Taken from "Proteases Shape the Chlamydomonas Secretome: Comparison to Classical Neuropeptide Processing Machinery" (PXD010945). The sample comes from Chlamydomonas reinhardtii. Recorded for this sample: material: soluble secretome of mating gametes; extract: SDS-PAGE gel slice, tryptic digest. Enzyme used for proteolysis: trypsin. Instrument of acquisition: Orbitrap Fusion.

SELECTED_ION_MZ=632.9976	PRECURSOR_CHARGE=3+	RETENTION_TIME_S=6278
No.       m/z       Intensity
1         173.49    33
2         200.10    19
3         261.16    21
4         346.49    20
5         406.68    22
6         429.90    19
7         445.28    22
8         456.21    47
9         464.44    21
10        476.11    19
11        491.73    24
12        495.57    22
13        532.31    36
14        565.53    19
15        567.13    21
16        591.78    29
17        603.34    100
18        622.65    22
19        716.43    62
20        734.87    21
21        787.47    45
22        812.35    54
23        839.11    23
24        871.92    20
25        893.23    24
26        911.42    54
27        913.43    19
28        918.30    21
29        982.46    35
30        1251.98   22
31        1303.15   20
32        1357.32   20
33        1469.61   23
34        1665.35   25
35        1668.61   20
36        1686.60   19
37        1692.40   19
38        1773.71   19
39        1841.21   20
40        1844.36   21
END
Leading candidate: ADRPQDEVAQAIASALNK
Est. probability: 99%
Chemical formula: C79H133N25O29; Precursor mass error: +0.5 ppm; Backbone bonds with an ion: 9 of 17; Protein: adenylate kinase (CHLRE_12g557600v5, A0A2K3D5Q3); Taxon: Chlamydomonas reinhardtii; Order taken from the database: A1-E7, A15-L16, N17-K18
Interpreted peaks:
- 261.16: y(2)
- 445.28: y(4)
- 532.31: y(5)
- 603.34: y(6)
- 716.43: y(7)
- 787.47: y(8)
- 812.35: b(7)
- 406.68: b(7)²⁺
- 911.42: b(8)
- 456.21: b(8)²⁺
- 982.46: b(9)
- 491.73: b(9)²⁺
- 200.10: int(AQ)